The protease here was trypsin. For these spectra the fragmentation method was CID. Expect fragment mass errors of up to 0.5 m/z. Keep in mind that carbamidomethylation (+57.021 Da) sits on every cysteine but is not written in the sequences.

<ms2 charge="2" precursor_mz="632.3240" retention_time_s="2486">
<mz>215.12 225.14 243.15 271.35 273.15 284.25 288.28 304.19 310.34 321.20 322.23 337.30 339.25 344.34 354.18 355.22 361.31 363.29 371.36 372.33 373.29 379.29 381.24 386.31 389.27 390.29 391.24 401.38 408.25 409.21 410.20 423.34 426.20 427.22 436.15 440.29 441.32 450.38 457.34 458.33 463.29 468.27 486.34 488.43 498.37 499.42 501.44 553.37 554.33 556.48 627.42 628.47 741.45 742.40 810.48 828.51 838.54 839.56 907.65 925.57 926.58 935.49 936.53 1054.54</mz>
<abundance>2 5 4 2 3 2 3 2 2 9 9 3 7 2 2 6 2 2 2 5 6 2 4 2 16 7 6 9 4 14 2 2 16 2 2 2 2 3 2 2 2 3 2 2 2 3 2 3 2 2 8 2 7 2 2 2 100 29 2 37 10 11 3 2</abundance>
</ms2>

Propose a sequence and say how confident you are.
{"SNHSPNPEIIR": "firm"}

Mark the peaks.
288.28 y2, 321.20 b3-H2O, 322.23 b3-NH3, 339.25 b3, 401.38 y3, 408.25 b4-H2O, 409.21 b4-NH3, 410.20 b4-NH3 13C, 426.20 b4, 427.22 b4 13C, 627.42 y5, 628.47 y5 13C, 741.45 y6, 742.40 y6 13C, 838.54 y7, 839.56 y7 13C, 907.65 y8-H2O, 925.57 y8, 926.58 y8 13C